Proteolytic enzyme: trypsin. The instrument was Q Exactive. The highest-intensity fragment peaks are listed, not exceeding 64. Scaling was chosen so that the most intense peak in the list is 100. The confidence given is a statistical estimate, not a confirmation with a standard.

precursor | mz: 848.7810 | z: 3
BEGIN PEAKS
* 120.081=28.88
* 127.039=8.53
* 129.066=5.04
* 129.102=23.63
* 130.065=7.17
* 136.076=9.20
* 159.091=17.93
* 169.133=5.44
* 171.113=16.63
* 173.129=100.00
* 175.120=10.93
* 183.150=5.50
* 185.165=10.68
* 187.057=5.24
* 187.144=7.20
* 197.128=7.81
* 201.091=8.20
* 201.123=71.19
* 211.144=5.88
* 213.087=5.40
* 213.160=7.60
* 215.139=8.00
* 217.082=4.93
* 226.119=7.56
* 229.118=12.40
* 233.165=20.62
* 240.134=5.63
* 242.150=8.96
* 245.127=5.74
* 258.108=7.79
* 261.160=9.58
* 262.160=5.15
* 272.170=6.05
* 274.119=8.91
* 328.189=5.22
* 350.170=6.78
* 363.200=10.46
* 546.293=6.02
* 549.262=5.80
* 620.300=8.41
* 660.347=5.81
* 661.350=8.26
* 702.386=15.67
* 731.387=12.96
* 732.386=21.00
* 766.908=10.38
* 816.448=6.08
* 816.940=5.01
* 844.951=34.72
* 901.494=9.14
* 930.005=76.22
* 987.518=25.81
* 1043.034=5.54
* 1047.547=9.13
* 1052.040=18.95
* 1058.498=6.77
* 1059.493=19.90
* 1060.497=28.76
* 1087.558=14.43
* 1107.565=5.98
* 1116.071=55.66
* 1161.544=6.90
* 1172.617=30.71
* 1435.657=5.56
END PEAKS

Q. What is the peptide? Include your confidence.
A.
1) TVIGAEDGLGVESLRGSGLIAGETSR (prob. 99%)

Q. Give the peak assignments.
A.
- int(GA), 129.066
- int(IG), 171.113
- a2, 173.129
- y1, 175.120
- int(VI-CO), 185.165
- b2, 201.123
- int(VI), 213.160
- int(ES), 217.082
- int(VE), 229.118
- int(IGA), 242.150
- y2-NH3, 245.127
- int(GAE), 258.108
- y3, 363.200
- y5, 549.262
- y6, 620.300
- y14^2, 702.386
- y15^2, 766.908
- y16^2, 816.448
- y17^2, 844.951
- y18^2, 901.494
- y19^2, 930.005
- y20^2, 987.518
- y21-H2O^2, 1043.034
- y11, 1047.547
- y21^2, 1052.040
- y22^2, 1087.558
- y23-NH3^2, 1107.565
- y23^2, 1116.071
- y24^2, 1172.617